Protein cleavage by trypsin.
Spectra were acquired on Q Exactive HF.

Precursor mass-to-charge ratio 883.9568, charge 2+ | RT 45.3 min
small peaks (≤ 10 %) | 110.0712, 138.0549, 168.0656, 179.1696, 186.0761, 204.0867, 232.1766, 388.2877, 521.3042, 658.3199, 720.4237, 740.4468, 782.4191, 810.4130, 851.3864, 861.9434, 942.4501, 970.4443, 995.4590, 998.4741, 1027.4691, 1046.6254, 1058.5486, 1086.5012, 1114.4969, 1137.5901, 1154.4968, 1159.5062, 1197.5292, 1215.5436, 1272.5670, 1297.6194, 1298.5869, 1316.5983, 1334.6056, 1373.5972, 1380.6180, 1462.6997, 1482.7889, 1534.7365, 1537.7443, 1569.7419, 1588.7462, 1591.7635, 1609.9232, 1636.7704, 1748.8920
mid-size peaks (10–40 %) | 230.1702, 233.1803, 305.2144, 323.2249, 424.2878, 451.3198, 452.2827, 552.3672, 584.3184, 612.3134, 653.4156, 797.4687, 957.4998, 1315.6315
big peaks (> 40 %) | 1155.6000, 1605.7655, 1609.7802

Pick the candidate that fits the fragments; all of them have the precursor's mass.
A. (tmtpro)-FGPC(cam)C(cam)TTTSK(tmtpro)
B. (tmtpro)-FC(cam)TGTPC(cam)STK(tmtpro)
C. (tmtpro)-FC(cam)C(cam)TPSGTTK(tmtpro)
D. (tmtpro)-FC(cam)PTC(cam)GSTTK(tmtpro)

Answer: D, (tmtpro)-FC(cam)PTC(cam)GSTTK(tmtpro). Totals of matched b and y ions: 7 for A, 9 for B, 13 for C and 18 for D.

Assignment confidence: 99%
Fragment assignments:
1155.6000	y8
612.3134	b2
452.2827	b1
1315.6315	y9
451.3198	y1
797.4687	y5
584.3184	a2
957.4998	y6
305.2144	cleaved tag
424.2878	a1
653.4156	y3
552.3672	y2
1114.4969	b7
740.4468	y4
810.4130	b4
1316.5983	b9
970.4443	b5
1215.5436	b8
942.4501	a5
1058.5486	y7
1027.4691	b6
1137.5901	y8-H2O
1298.5869	b9-H2O
658.3199	y9 2+
782.4191	a4
1086.5012	a7
1297.6194	y9-H2O
1197.5292	b8-H2O